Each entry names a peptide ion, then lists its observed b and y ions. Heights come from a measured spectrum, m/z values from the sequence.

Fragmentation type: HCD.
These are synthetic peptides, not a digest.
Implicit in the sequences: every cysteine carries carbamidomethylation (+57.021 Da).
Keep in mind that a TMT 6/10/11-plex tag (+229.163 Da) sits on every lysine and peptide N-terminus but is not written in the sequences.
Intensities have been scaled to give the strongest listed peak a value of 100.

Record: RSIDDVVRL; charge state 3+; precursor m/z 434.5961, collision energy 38
132.10 5 y1
193.64 10 b1++
194.14 1 y3++
237.16 10 b2++
288.20 4 y2
293.70 2 b3++
351.21 40 b4++
386.27 1 b1
387.27 16 y3
408.72 100 b5++
415.24 4 y7++
458.26 21 b6++
458.76 8 y8++
473.30 4 b2
486.34 21 y4
507.79 9 b7++
601.37 17 y5
701.41 1 b4
716.39 12 y6
816.44 5 b5
829.48 1 y7
915.51 2 b6
916.51 3 y8

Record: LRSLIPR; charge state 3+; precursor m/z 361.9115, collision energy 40
136.59 2 y2++
175.12 99 y1
250.18 42 b2++
272.17 100 y2
293.70 39 b3++
343.25 27 b1
350.24 23 b4++
371.24 4 y6++
385.26 25 y3
406.78 4 b5++
498.34 17 y4
499.36 7 b2
585.37 33 y5
586.39 13 b3
699.47 8 b4

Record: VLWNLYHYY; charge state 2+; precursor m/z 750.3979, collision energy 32
329.24 6 b1
345.14 9 y2
442.32 11 b2
482.20 24 y3
578.33 50 b7++
628.40 9 b3
645.27 3 y4
659.86 15 b8++
742.44 55 b4
758.35 1 y5
855.53 79 b5
1018.59 100 b6
1155.65 4 b7
1171.56 2 y8

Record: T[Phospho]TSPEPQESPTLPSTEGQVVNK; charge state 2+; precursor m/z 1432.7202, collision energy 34
376.28 27 y1
411.18 19 b1
490.32 35 y2
589.39 27 y3
599.26 13 b3
688.46 15 y4
816.51 4 y5
825.36 35 b5
873.54 26 y6
1002.58 10 y7
1020.54 8 y17++
1050.47 6 b7
1103.63 6 y8
1133.59 4 y19++
1179.51 10 b8
1190.66 5 y9
1287.71 100 y10
1400.79 13 y11
1577.73 4 b12
1598.90 29 y13
1685.93 12 y14

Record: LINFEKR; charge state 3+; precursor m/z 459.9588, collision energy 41
175.12 68 y1
266.69 59 y2++
331.21 2 y3++
343.25 100 b1
404.75 4 y4++
456.34 59 b2
461.77 6 y5++
518.31 23 y6++
532.38 6 y2
570.38 72 b3
661.42 3 y3
717.45 17 b4
808.49 4 y4
846.49 19 b5
922.53 9 y5
1035.61 7 y6

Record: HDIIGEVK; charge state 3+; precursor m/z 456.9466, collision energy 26
238.18 7 y2++
241.63 16 b2++
298.17 49 b3++
302.70 1 y3++
331.21 2 y4++
354.72 12 b4++
367.23 4 b1
376.28 76 y1
383.23 18 b5++
387.75 6 y5++
447.75 23 b6++
475.34 55 y2
482.26 51 b2
497.28 1 b7++
595.34 94 b3
604.39 17 y3
661.41 100 y4
708.42 17 b4
765.45 8 b5
774.49 10 y5
894.49 9 b6

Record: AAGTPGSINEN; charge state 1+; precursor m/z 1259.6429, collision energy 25
301.21 9 b1
372.24 21 b2
429.27 7 b3
530.31 93 b4
684.39 8 b6
730.34 100 y7
771.42 28 b7
831.38 8 y8
884.50 36 b8
888.41 5 y9
959.44 9 y10
998.55 17 b9
1127.59 34 b10

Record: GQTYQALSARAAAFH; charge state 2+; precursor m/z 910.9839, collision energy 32
156.08 100 y1
287.19 22 b1
303.15 22 y2
415.25 22 b2
516.30 22 b3
653.36 22 b10++
679.36 22 b4
724.40 11 b12++
759.91 44 b13++
807.42 33 b5
830.43 11 y8
833.45 56 b14++
878.46 22 b6
943.51 11 y9
991.54 22 b7
1014.55 22 y10
1078.57 11 b8
1142.61 11 y11
1305.67 22 y12
1406.72 22 y13
1665.89 22 b14

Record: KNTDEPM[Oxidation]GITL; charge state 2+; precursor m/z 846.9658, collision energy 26
233.15 11 y2
523.80 19 b5++
572.32 8 b6++
587.43 4 b1
645.84 20 b7++
647.34 14 y6
674.35 56 b8++
701.47 2 b2
730.89 100 b9++
776.39 3 y7
781.42 37 b10++
802.52 1 b3
917.55 18 b4
1046.59 18 b5
1290.68 2 b7
1347.70 1 b8
1460.78 1 b9

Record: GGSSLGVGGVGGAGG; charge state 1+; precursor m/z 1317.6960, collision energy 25
287.19 3 b1
318.14 1 y5
344.21 3 b2
431.25 9 b3
474.23 2 y7
518.28 15 b4
531.25 6 y8
630.32 2 y9
631.36 48 b5
687.34 9 y10
688.38 31 b6
787.45 100 b7
800.43 6 y11
844.47 28 b8
887.46 3 y12
901.49 26 b9
974.49 1 y13
1000.56 77 b10
1031.51 4 y14
1057.58 22 b11
1114.61 21 b12
1185.64 45 b13
1242.66 16 b14

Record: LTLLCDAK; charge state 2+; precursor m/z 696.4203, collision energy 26
343.25 36 b1
376.28 13 y1
444.30 19 b2
447.31 100 y2
525.30 1 y7++
557.39 25 b3
562.34 10 y3
670.47 27 b4
722.37 33 y4
830.50 7 b5
835.45 24 y5
945.53 61 b6
948.54 13 y6
1016.56 6 b7
1049.59 32 y7

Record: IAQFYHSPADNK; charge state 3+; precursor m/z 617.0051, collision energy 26
387.22 29 y5++
430.74 14 y6++
490.32 14 y2
495.27 57 b6++
538.79 100 b7++
773.44 71 y5
852.48 29 b5
860.47 29 y6

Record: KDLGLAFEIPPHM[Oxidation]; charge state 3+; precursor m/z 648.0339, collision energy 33
166.05 5 y1
303.11 6 y2
351.73 9 b2++
400.16 6 y3
408.27 4 b3++
493.33 5 b5++
497.22 26 y4
528.84 20 b6++
602.38 16 b7++
666.90 100 b8++
723.44 53 b9++
771.97 2 b10++
1332.79 2 b8